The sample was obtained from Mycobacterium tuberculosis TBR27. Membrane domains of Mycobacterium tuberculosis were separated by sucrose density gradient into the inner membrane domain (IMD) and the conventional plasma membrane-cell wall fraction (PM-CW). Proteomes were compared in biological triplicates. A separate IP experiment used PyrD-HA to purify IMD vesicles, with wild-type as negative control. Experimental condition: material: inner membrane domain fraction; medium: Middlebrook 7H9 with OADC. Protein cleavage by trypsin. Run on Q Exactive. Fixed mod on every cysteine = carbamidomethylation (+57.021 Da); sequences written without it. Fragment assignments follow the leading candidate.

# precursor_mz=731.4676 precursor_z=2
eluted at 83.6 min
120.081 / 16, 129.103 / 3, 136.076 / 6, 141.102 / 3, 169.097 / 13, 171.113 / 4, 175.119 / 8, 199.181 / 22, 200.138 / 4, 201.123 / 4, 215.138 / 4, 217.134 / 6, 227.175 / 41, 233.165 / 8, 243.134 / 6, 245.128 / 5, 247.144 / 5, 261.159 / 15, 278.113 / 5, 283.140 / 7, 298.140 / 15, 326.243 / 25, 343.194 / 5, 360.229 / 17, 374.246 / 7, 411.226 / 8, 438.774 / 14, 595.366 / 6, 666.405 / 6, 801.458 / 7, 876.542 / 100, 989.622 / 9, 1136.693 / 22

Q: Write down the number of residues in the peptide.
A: 13 amino acid residues.

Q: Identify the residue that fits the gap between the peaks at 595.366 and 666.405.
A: The peaks are 71.039 apart, matching alanine (A) with residue mass 71.037.

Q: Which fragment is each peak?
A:
175.119	y1
595.366	y5
666.405	y6
876.542	y8
438.774	y8++
989.622	y9
1136.693	y10
227.175	b2
326.243	b3
199.181	a2
233.165	internal-FL-CO
247.144	internal-VF
261.159	internal-FL
360.229	internal-LVF
120.081	immonium F

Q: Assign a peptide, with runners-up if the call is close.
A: LLVFLPLAHVLAR - 0.99